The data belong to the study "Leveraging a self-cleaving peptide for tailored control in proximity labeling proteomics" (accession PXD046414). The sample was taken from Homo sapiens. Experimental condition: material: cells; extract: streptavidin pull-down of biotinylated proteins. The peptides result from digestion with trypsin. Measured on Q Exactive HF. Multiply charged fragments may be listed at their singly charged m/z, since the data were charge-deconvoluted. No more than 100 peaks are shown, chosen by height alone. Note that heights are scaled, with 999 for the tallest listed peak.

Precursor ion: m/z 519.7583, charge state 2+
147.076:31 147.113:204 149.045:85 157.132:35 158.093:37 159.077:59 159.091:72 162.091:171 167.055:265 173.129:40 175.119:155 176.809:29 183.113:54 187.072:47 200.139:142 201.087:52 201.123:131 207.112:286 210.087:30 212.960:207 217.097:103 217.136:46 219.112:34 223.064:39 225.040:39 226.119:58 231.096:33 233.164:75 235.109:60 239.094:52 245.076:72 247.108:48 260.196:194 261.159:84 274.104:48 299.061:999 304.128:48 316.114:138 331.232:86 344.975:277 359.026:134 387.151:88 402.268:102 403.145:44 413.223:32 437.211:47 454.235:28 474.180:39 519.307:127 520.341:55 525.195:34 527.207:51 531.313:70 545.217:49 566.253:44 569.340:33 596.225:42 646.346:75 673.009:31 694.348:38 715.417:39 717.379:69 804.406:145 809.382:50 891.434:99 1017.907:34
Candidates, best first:
* FSSADEAALK (confidence 0.99)
PTMs: none; Intensity explained: 30%; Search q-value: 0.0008; Protein: Methylcrotonoyl-CoA carboxylase beta chain, mitochondrial (MCCC2, Q9HCC0); Position in protein: 497-506; Taxon: Homo sapiens; Measured neutral mass: 1037.502 Da; Peptide ends: one end was not made by the enzyme; Residues the ladder does not order: none
Fragment matches: 147.113 = y1 | 207.112 = a2 | 217.097 = b2-H2O | 235.109 = b2 | 260.196 = y2 | 274.104 = internal SAD | 304.128 = b3-H2O | 316.114 = internal ADE | 331.232 = y3 | 387.151 = internal ADEA | 402.268 = y4 | 403.145 = internal SADE | 437.211 = y9-H2O++ | 531.313 = y5 | 646.346 = y6 | 717.379 = y7 | 804.406 = y8 | 891.434 = y9